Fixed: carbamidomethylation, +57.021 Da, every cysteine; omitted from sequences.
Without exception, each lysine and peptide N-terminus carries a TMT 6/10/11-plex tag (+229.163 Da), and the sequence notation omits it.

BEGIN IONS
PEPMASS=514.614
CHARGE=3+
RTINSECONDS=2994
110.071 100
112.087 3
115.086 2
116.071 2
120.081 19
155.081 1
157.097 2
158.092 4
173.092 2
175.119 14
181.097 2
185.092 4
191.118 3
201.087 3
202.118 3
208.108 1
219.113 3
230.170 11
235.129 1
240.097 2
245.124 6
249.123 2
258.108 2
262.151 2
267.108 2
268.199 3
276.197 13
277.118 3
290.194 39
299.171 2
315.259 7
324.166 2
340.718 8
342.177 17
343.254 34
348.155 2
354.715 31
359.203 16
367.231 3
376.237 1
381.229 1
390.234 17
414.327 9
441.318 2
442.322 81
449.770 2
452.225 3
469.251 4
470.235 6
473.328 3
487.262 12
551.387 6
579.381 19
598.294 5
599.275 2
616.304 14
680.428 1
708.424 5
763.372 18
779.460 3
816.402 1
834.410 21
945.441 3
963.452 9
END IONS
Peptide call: LVHEAFEQPSR
Probability correct: 99%
Close rivals: n/a
Theoretical neutral mass: 1540.8201 Da | Intensity explained: 92% | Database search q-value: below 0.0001 | Organism: Drosophila melanogaster | Neutral mass: 1540.820 Da | Order taken from the database: none
Peak identities: {"110.071": "imm H", "112.087": "imm R-NH3", "120.081": "imm F", "157.097": "internal-PS-CO", "158.092": "y1-NH3", "173.092": "internal-EA-CO", "175.119": "y1", "185.092": "internal-PS", "191.118": "internal-AF-CO", "201.087": "internal-EA", "219.113": "internal-AF", "230.170": "cleaved tag", "235.129": "y4-H2O^2", "240.097": "internal-EQ-H2O", "245.124": "y2-NH3", "249.123": "internal-FE-CO", "258.108": "internal-EQ", "262.151": "y2", "267.108": "internal-HE", "277.118": "internal-FE", "290.194": "b3^2", "315.259": "a1", "342.177": "y3-NH3", "343.254": "b1", "348.155": "internal-EAF", "354.715": "b4^2", "359.203": "y3", "381.229": "b5-H2O^2", "390.234": "b5^2", "414.327": "a2", "442.322": "b2", "469.251": "y4-H2O", "470.235": "y4-NH3", "487.262": "y4", "551.387": "a3", "579.381": "b3", "598.294": "y5-H2O", "599.275": "y5-NH3", "616.304": "y5", "680.428": "a4", "708.424": "b4", "763.372": "y6", "779.460": "b5", "816.402": "y7-H2O", "834.410": "y7", "945.441": "y8-H2O", "963.452": "y8"}

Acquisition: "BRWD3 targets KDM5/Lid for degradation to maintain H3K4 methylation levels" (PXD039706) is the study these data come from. The sample analysed here came from Drosophila melanogaster. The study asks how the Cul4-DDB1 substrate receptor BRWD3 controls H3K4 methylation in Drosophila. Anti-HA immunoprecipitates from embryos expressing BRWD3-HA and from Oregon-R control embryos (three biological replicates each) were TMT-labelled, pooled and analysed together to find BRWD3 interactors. Sample conditions: material: embryos; time: 18-24 h after egg laying; extract: anti-HA immunoprecipitation; mixed conditions: BRWD3-HA IP and Oregon-R control IP, 3 replicates each. Proteins were digested with trypsin. Fragment spectra were generated by HCD and measured on Orbitrap Fusion.